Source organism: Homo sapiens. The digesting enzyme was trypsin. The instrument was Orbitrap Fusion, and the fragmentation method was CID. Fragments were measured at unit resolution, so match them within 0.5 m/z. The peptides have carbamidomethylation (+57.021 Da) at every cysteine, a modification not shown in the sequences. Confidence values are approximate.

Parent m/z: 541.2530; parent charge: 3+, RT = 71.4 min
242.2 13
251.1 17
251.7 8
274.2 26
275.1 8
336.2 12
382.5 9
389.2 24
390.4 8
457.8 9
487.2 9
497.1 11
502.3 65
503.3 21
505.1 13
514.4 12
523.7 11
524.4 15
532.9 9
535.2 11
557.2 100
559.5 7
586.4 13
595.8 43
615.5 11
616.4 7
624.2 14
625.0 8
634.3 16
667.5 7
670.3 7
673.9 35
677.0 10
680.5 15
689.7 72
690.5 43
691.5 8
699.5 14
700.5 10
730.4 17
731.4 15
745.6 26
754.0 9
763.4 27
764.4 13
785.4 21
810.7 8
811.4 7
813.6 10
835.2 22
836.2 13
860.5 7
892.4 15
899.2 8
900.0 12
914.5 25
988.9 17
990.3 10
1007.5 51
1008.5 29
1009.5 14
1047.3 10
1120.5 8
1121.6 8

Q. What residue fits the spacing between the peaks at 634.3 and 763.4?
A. Gap of 129.1 observed, consistent with residue mass 129.0 for glutamate (E).

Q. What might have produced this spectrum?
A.
1) [Gln->pyro-Glu]-QQHQEEEDILDVR (secure)

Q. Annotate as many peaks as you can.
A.
mz,ion
251.7,y4++
274.2,y2
382.5,b6++
389.2,y3
390.4,y3 13C
502.3,y4
503.3,y4 13C
559.5,y9++
615.5,y5
634.3,b5
730.4,y6
763.4,b6
764.4,b6 13C
892.4,b7
1007.5,b8
1008.5,b8 13C
1120.5,b9

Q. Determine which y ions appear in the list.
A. y2, y3, y4, y5, y6 and y9.

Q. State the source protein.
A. G patch domain-containing protein 4 (GPATCH4, Q5T3I0), residues 383 to 395.